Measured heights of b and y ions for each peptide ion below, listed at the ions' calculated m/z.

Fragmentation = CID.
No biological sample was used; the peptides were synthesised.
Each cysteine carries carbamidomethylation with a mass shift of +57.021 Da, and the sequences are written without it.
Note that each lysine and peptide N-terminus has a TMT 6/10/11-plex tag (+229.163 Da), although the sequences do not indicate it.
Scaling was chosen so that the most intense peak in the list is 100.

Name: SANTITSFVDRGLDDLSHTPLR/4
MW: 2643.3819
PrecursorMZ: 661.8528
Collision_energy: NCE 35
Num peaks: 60
243.655 1 y4++
288.203 3 y2
312.185 13 y5++
313.507 2 y8+++
317.202 3 b1
351.849 1 y9+++
355.701 10 y6++
385.256 16 y3
388.239 6 b2
389.544 1 y10+++
408.551 3 y11+++
412.243 18 y7++
460.585 25 y12+++
469.756 19 y8++
486.303 32 y4
498.927 3 y13+++
502.282 12 b3
527.270 3 y9++
531.950 5 y14+++
580.972 5 y15+++
583.812 6 y10++
603.330 47 b4
609.983 11 y16+++
612.323 9 y11++
623.362 32 y5
643.666 38 y17+++
681.360 3 y18+++
690.373 8 y12++
710.394 14 y6
711.383 18 b11++
715.043 7 y19+++
716.414 19 b5
720.369 9 b18+++
739.894 10 b12++
747.887 11 y13++
754.052 15 b19+++
776.736 3 y21+++
786.403 7 b20+++
796.436 7 b13++
797.421 15 y14++
817.462 7 b6
823.478 5 y7
824.097 6 b21+++
853.949 45 b14++
870.955 17 y15++
904.494 3 b7
911.463 100 b15++
914.471 24 y16++
938.505 4 y8
964.995 68 y17++
968.005 18 b16++
1011.521 29 b17++
1021.537 3 y18++
1051.562 2 b8
1080.050 1 b18++
1129.082 1 y20++
1150.631 1 b9
1164.601 3 y21++
1166.616 3 y10
1265.657 6 b10

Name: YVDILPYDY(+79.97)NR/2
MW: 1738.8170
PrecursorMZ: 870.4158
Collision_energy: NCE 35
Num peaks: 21
393.234 15 b1
492.302 13 b2
510.713 2 y7++
532.192 30 y3
607.329 100 b3
624.768 1 y9++
647.219 7 y4
674.303 2 y10++
720.413 51 b4
810.282 11 y5
833.497 89 b5
907.335 88 y6
930.550 3 b6
1020.419 31 y7
1093.613 6 b7
1133.503 62 y8
1208.640 28 b8
1248.530 16 y9
1347.598 12 y10
1451.670 1 b9
1565.713 5 b10

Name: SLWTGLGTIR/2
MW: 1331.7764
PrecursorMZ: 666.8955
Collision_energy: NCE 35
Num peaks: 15
288.203 6 y2
317.202 54 b1
389.251 3 y3
430.286 60 b2
446.272 12 y4
559.356 7 y5
616.378 94 y6
717.413 100 b4
774.435 62 b5
887.519 69 b6
903.505 100 y8
944.540 34 b7
1016.589 62 y9
1045.588 50 b8
1158.672 25 b9

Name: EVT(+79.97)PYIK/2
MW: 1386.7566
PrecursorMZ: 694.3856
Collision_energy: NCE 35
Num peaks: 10
359.213 5 b1
376.276 10 y1
458.281 4 b2
489.360 5 y2
639.295 3 b3
652.423 2 y3
749.476 100 y4
899.411 2 b5
1012.495 6 b6
1029.558 2 y6

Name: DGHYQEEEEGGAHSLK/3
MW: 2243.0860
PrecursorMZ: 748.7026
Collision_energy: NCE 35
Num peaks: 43
345.197 17 b1
357.229 19 y4++
376.276 36 y1
392.748 2 y5++
402.219 5 b2
415.703 7 b5++
421.258 7 y6++
449.769 19 y7++
480.225 17 b6++
489.360 40 y2
514.290 12 y8++
539.278 21 b3
544.746 26 b7++
576.392 100 y3
578.812 10 y9++
609.267 31 b8++
643.333 14 y10++
673.789 31 b9++
702.341 45 b4
707.854 17 y11++
713.451 69 y4
730.810 64 b11++
766.329 10 b12++
784.488 12 y5
830.399 17 b5
834.858 57 b13++
841.509 12 y6
853.415 12 y13++
878.374 33 b14++
898.531 29 y7
921.945 7 y14++
934.916 10 b15++
950.455 31 y15++
959.442 19 b6
1027.573 12 y8
1088.485 17 b7
1156.616 5 y9
1217.527 14 b8
1285.659 2 y10
1346.570 14 b9
1403.591 5 b10
1460.613 5 b11
1531.650 24 b12

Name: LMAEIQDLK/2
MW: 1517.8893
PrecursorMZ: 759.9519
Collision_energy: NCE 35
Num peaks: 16
343.254 19 b1
376.276 17 y1
474.295 19 b2
489.360 100 y2
545.332 14 b3
604.387 12 y3
674.374 39 b4
732.445 22 y4
787.459 17 b5
845.529 23 y5
915.517 13 b6
974.572 14 y6
1030.544 91 b7
1045.609 22 y7
1143.628 11 b8
1176.650 26 y8

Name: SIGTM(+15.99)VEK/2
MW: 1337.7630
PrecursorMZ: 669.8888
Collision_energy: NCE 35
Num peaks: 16
317.202 39 b1
376.276 100 y1
430.286 47 b2
455.249 2 y6++
487.308 25 b3
505.318 36 y2
511.791 5 y7++
588.355 32 b4
604.387 31 y3
735.391 16 b5
751.422 16 y4
834.459 24 b6
852.470 12 y5
909.491 59 y6
963.502 61 b7
1022.575 30 y7

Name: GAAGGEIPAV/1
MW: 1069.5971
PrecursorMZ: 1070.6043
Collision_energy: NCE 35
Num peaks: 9
358.229 4 b2
429.266 7 b3
486.287 6 b4
543.309 11 b5
672.351 100 b6
784.420 2 y9
785.435 99 b7
882.488 6 b8
953.525 23 b9